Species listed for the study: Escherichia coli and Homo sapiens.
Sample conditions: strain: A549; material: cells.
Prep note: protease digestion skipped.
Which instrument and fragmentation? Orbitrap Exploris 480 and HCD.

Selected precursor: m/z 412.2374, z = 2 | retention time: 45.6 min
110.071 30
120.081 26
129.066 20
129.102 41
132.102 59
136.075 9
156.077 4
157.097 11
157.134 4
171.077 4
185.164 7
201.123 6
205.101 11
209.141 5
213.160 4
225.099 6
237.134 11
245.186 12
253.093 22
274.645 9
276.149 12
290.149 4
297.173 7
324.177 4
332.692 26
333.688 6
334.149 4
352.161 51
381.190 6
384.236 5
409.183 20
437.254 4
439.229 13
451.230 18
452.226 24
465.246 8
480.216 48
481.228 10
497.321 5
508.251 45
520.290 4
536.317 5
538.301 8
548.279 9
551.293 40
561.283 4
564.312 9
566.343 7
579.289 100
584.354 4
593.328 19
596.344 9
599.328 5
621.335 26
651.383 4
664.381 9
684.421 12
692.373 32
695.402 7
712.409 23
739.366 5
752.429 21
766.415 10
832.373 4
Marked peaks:
132.102,y1
245.186,y2
596.344,y5
695.402,y6
752.429,y7
129.066,b2
480.216,b5
579.289,b6
290.149,b6^2
692.373,b7
561.283,b6-18
452.226,a5
551.293,a6
664.381,a7
352.161,internal VDH
409.183,internal GVDH
451.230,internal VDHV
465.246,internal DHVI
110.071,Imm-H
Suggested sequence: AGVDHVIL
Confidence: 99%
Other contenders: n/a
Mods: none | Molecular formula: C37H62N10O11 | Monoisotopic mass: 822.4600 Da | Bond coverage: 6 of 7 | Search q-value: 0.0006 | From protein: Mannose-1-phosphate guanylyltransferase catalytic subunit beta (GMPPB, Q9Y5P6) | Residues: 44-51 | Taxon: Homo sapiens | Neutral mass: 822.460 Da